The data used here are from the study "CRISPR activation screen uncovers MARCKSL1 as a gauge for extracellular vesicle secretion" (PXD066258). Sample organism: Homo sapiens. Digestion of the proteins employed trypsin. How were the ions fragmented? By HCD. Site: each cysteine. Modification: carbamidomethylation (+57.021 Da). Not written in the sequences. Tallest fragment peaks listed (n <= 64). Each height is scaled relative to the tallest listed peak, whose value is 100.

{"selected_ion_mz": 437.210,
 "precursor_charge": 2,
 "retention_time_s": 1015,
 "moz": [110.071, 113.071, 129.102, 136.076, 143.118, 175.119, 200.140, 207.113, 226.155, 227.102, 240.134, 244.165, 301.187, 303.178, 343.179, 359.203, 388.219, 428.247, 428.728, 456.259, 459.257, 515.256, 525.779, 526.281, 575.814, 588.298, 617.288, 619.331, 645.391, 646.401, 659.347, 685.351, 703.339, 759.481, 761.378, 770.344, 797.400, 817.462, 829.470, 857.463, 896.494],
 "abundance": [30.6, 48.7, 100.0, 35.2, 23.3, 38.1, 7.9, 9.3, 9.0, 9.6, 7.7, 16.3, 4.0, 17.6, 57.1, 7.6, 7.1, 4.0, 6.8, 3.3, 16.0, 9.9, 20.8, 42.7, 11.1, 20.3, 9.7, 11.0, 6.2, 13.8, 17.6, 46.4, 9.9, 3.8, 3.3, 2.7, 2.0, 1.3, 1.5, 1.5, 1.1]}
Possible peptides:
- GMPEASGPK - 99%
Mods: none; Monoisotopic mass: 872.4062 Da; Matched intensity: 40%; Backbone bonds with an ion: 6 of 8; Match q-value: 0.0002; Protein: Uncharacterized protein KIAA1671 (KIAA1671, Q9BY89); Observed mass: 872.405 Da; Order taken from the database: G1-M2, P8-K9
Peak annotations:
  244.165 y2
  301.187 y3
  388.219 y4
  459.257 y5
  588.298 y6
  685.351 y7
  343.179 y7++
  129.102 y1-H2O
  226.155 y2-H2O